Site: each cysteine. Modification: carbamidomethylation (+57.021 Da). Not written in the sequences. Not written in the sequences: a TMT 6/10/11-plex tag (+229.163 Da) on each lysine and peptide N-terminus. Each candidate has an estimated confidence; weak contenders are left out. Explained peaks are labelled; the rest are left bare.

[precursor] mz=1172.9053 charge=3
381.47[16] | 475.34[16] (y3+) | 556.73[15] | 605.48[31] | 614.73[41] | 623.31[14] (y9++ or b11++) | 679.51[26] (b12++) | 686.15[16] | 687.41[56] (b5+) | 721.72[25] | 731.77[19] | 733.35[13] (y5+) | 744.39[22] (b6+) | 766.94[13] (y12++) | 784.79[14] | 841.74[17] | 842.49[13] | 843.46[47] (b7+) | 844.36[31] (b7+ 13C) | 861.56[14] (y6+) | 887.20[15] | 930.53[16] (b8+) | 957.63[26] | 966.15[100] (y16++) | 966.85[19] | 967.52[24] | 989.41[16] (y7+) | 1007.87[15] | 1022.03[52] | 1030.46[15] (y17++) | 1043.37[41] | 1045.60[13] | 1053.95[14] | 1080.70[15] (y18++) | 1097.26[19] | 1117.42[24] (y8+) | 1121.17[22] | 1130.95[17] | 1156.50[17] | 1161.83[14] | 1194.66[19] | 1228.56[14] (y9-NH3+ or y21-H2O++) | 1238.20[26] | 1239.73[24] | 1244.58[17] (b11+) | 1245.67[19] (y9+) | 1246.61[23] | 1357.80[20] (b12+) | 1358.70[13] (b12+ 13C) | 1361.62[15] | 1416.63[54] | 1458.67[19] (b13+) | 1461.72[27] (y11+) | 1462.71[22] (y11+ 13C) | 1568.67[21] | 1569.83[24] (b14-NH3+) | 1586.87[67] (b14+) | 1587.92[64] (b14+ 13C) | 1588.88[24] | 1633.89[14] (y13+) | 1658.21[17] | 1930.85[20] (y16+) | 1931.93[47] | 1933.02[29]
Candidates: {"GTPSDGVSLSNLTQPSLTATDQQQQEEHYR": "99%"}
Chemical formula: C144[13C]4H235N42[15N]O56; Calculated monoisotopic mass: 3515.6967 Da; Cleavages seen: 17 of 29; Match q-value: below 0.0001; Protein: Regulation of nuclear pre-mRNA domain-containing protein 2 (RPRD2, Q5VT52); Protein positions: 1033-1062; Organism: Homo sapiens; Neutral mass: 3515.694 Da

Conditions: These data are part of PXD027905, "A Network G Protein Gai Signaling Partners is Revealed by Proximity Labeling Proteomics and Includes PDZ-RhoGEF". Sample: Homo sapiens. Protease used: trypsin. Run on Orbitrap Fusion, fragmented with CID. The fragment scans are low resolution (about ±0.5 m/z).